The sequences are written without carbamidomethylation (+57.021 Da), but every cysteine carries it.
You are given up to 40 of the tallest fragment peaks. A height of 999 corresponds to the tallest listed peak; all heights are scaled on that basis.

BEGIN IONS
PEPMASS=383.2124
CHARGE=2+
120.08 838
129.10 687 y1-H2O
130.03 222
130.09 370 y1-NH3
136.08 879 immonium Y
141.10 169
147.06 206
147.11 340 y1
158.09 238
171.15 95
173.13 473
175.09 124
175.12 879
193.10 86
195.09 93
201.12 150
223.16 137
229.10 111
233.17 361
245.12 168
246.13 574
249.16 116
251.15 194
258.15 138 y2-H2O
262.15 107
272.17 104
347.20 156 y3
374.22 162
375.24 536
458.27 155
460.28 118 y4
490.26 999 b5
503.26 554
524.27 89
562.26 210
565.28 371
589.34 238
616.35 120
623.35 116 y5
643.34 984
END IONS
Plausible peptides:
  AAYLAEK - high, 99%
Calculated mass: 764.4069 Da | Precursor error: +4.4 ppm | Cleavages seen: 5 of 6 | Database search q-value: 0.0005 | Measured neutral mass: 764.410 Da

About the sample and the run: Species sampled: Arabidopsis thaliana. Recorded for this sample: strain: Col-0; genotype: wild type; material: seedlings (cotyledons); treatment: none (no lincomycin); time: 6 days after sowing; extract: soluble protein fraction. Enzyme used for proteolysis: trypsin. Data were collected on Q Exactive.